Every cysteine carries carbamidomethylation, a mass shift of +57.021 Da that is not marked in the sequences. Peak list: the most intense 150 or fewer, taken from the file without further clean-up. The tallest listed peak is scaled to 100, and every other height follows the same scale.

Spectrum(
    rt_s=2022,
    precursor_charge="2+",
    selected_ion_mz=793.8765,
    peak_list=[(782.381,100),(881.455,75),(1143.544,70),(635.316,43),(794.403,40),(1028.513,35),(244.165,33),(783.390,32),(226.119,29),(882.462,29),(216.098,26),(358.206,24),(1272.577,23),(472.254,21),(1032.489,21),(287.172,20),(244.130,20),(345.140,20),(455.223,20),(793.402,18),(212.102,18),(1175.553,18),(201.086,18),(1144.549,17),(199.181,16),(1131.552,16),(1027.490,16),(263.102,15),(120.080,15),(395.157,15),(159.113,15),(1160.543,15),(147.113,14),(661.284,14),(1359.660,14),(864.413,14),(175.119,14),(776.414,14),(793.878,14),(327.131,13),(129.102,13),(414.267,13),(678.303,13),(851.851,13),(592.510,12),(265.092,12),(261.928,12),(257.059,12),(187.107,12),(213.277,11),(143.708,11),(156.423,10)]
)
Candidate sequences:
1. VSGAEDFVFYNNPK (prob. 99%)
Modified residues: none
Chemical formula: C73H103N17O23
Mass error: -1.8 ppm
Share of listed intensity explained: 67%
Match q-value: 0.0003
Order taken from the database: V1-S2
Peak assignments:
F immonium: 120.080
y1-H2O+: 129.102
y1+: 147.113
a2+: 159.113
b2+: 187.107
int. AE: 201.086
int. NP: 212.102
int. SGA: 216.098
b3-H2O+: 226.119
b3+: 244.130
y2+: 244.165
int. DF: 263.102
int. SGAE: 345.140
y3+: 358.206
y4-NH3+: 455.223
y4+: 472.254
y5+: 635.316
y6+: 782.381
y6+ iso1: 783.390
precursor++: 793.878
y7-NH3+: 864.413
y7+: 881.455
y7+ iso1: 882.462
y8+: 1028.513
y9+: 1143.544
y9+ iso1: 1144.549
y10+: 1272.577

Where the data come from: The protein sample was treated with trypsin for digestion. Instrument used: Q Exactive HF. Fragmentation used: HCD.